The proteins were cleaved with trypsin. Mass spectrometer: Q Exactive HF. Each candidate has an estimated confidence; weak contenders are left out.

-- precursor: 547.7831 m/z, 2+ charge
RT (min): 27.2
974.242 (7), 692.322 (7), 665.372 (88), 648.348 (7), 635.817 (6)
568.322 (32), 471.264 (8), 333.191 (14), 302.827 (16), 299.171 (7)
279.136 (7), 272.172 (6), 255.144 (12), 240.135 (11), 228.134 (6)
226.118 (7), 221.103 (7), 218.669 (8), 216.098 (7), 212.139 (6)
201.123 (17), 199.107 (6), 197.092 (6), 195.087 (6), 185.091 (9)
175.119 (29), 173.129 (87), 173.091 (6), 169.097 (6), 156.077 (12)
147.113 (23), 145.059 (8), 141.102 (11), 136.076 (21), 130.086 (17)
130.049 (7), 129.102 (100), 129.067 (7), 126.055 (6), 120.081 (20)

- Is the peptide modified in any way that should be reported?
  Negative.

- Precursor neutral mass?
  Multiplying (m/z − 1.00728) by 2 gives a neutral mass of 1093.552 Da.

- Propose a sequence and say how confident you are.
  - SLNDPPAGAPR 99%

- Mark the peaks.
  665.372 [y7], 173.129 [a2], 568.322 [y6], 175.119 [y1], 201.123 [b2], 333.191 [y7(2+)], 255.144 [y2-NH3], 141.102 [internal PA-CO], 471.264 [y5], 226.118 [internal PAG], 648.348 [y7-NH3], 129.067 [internal AG], 272.172 [y2], 228.134 [internal LN], 169.097 [internal PA]